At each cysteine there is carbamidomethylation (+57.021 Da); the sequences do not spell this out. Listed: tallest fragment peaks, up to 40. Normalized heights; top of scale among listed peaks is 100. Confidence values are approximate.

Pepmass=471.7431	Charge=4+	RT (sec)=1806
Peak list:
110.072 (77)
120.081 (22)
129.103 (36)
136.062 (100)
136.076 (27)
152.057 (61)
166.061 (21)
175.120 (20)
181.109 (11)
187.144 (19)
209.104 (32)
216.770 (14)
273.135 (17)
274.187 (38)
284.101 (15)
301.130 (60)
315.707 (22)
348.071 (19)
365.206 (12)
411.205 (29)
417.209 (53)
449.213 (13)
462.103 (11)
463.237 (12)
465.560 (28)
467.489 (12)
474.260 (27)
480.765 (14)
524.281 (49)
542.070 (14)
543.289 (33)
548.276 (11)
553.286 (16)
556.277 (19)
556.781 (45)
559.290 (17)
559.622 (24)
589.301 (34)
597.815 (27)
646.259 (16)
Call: AHHTDKFSSQDSIVRR
Probability: 90%
Chemical formula: C79H126N28O26 | Intensity explained: 32% | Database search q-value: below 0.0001 | From protein: Protein-glutamine gamma-glutamyltransferase E (Tgm3, Q08189) | Protein positions: 19-34 | Organism: Mus musculus | Neutral mass: 1882.943 Da
Assignments: imm(H) = 110.072, imm(F) = 120.081, y1+ = 175.120, a2+ = 181.109, b2+ = 209.104, y5++ = 315.707, prec-NH3++++ = 467.489, y8++ = 480.765, y9++ = 524.281, y14+++ = 559.290, y14+++ M+1 = 559.622, y10-NH3++ = 589.301, y10++ = 597.815

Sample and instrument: Species of origin: Mus musculus. Sample conditions: genotype: wild type; health: healthy. Digested with trypsin. The instrument in this experiment was Q Exactive HF-X; ions were fragmented by HCD.